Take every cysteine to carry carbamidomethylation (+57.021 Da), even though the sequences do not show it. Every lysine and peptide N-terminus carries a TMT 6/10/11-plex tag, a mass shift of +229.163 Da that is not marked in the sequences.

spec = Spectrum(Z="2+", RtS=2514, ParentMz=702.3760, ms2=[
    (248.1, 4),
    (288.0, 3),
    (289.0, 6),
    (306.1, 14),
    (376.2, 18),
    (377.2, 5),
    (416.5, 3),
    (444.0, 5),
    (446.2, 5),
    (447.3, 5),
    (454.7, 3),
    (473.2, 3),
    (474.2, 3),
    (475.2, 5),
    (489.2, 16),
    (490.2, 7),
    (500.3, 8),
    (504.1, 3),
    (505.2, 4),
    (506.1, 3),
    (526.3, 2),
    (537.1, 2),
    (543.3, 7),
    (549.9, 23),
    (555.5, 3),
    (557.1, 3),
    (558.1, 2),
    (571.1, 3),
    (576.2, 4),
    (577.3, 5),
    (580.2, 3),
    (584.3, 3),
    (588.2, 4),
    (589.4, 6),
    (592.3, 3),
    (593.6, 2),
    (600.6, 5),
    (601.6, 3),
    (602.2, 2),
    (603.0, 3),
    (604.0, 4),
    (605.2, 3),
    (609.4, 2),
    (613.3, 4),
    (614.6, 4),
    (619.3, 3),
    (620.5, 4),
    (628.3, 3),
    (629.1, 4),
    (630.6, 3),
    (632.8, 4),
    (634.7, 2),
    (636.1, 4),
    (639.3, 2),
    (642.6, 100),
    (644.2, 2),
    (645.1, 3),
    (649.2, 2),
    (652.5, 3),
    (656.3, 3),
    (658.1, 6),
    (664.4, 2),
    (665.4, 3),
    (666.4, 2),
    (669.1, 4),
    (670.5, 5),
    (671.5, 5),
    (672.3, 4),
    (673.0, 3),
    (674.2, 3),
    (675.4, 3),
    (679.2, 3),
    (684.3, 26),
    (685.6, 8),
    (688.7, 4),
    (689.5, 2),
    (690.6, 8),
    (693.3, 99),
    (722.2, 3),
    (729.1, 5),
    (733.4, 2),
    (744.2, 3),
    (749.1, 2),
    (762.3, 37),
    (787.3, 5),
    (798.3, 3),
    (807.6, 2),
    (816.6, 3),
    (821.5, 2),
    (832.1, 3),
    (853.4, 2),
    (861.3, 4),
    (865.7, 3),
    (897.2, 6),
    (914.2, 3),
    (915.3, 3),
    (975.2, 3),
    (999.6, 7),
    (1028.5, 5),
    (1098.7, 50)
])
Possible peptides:
#1 EAIVPMEVWT 0.95
Formula: C62[13C]4H103N12[15N]O18S
Calculated mass: 1402.7369 Da
Mass error: +0.4 ppm
Matched intensity: 44%
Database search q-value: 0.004
Source protein: Phospholipase D1 (PLD1, Q13393)
Taxon: Homo sapiens
Observed mass: 1402.737 Da
Order taken from the database: E1-I3, P5-E7, W9-T10
Annotated peaks: [(306.1, "y_2"), (543.3, "b_3"), (642.6, "b_4"), (693.3, "precursor-H2O++"), (762.3, "y_6"), (999.6, "b_7"), (1098.7, "b_8")]

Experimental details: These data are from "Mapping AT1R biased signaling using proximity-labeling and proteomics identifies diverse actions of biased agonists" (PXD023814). Sample from Homo sapiens. Experimental condition: material: cells (streptavidin-enriched proximity-labeled proteins); genotype: doxycycline-inducible AT1R-APEX overexpression; extract: biotin-streptavidin enrichment; method: TMT multiplexed labeling, Orbitrap. Protease: trypsin. Acquired with CID fragmentation. MS2 resolution: low (0.5 m/z tolerance).